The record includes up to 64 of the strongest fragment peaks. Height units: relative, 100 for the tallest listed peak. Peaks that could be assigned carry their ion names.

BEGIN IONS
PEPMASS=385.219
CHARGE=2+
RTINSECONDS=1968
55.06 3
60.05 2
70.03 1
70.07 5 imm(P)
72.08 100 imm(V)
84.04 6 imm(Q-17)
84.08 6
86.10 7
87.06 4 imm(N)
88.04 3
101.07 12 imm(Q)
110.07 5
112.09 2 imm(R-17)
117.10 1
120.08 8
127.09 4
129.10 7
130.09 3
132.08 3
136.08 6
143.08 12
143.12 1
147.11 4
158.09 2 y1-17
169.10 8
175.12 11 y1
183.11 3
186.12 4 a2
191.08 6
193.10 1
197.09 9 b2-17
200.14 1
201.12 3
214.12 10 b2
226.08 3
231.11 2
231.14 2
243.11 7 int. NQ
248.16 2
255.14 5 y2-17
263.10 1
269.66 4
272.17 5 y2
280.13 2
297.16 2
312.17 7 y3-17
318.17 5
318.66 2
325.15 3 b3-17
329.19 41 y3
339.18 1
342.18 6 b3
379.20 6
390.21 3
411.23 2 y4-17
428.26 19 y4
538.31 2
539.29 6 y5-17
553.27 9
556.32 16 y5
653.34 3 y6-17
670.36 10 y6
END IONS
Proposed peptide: VNQVGPR (99%)
PTMs: none; Molecular formula: C32H56N12O10; Theoretical neutral mass: 768.4242 Da; Species: Glycine max

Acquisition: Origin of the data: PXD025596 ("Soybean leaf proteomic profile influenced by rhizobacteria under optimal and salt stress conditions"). Derived from Glycine max. Recorded for this sample: material: leaf; setting: growth chamber, vermiculite; time: 28 days after planting. enzyme=trypsin. The mass spectrometer used for acquisition was Q Exactive HF.